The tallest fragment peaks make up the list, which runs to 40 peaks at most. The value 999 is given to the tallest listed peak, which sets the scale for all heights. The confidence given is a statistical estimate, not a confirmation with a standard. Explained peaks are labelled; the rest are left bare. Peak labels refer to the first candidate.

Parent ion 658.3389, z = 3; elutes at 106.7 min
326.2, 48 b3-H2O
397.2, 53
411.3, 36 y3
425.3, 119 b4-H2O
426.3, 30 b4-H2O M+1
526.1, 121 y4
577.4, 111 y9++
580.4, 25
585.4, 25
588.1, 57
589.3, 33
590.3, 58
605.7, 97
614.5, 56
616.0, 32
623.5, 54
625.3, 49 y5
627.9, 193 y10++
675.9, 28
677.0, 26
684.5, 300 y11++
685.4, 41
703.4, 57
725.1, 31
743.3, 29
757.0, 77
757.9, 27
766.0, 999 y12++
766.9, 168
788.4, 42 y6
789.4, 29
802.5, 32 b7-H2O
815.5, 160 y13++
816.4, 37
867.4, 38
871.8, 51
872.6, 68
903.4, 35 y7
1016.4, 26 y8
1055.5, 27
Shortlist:
1. ETLVYLTHLDYVDTER(+6) 99%
Formula: C82[13C]6H135N21O30
Theoretical neutral mass: 1971.9885 Da
Precursor error: +3.2 ppm
Matched intensity: 65%
From protein: Exportin-1 (XPO1, O14980)
Position in protein: 459-474
Taxon: Homo sapiens
Precursor neutral mass: 1971.995 Da
Residues whose order the peaks leave open: E1-L3, T14-R16

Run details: Organism: Homo sapiens. The sample: strain: RPE-1; material: cell lysate; extract: GFP nanotrap immunoprecipitation; silac channels: GFP (light), GFP-SNX3 (medium), GFP-SNX12 (heavy). The peptides come from proteins digested with trypsin. Run on LTQ Orbitrap Velos, fragmented with CID. Expect fragment mass errors of up to 0.5 m/z.